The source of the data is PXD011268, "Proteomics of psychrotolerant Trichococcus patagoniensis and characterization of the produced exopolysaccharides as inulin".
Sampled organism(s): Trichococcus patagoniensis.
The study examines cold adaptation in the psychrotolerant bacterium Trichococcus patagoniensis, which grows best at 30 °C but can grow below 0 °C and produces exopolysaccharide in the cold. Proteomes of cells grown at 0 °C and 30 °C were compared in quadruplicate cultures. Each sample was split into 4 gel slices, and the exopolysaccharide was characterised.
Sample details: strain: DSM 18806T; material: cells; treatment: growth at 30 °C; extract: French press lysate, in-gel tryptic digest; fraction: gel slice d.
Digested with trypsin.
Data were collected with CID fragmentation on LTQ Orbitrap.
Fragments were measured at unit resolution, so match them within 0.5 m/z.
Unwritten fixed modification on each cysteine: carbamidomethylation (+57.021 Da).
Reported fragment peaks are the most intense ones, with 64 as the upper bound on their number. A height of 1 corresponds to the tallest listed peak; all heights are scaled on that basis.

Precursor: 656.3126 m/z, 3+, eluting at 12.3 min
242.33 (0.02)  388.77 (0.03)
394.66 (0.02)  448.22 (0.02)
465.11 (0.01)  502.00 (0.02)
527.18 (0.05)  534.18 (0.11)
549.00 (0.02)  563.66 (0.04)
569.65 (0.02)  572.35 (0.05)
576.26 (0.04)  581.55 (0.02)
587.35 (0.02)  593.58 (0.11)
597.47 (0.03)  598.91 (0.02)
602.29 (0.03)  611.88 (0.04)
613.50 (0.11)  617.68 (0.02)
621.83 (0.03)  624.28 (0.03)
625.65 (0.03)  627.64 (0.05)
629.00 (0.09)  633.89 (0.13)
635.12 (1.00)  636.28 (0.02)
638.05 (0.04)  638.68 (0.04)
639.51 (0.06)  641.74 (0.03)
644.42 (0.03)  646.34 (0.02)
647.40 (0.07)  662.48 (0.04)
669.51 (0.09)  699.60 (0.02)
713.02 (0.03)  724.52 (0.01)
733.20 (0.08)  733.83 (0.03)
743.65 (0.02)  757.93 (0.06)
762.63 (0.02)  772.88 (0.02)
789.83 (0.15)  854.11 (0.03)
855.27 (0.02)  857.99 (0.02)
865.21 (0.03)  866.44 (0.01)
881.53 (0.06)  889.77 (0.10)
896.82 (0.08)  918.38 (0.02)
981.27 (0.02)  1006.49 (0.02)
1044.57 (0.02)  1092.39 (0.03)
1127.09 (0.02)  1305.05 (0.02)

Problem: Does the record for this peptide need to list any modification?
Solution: Yes, list oxidation on M9 and oxidation on M15.

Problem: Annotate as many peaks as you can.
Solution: y4 534.18; y9 2+ 576.26; y15 3+ 593.58; b6-NH3 613.50; y10 2+ 633.89; y5 662.48; y11 2+ 669.51; y12 2+ 733.20; y13 2+ 789.83; y15 2+ 889.77; b16 2+ 896.82; b10 1092.39

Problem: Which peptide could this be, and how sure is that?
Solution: STAEIKADM(+15.99)ENVKPM(+15.99)DR (very high)

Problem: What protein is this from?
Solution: Transcription-repair-coupling factor (mfd, A0A2T5IPB0), residues 629 to 645.

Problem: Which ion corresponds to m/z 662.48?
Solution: mz=662.48; ion=y5; description=the last 5 residues (KPMDR), charge 1+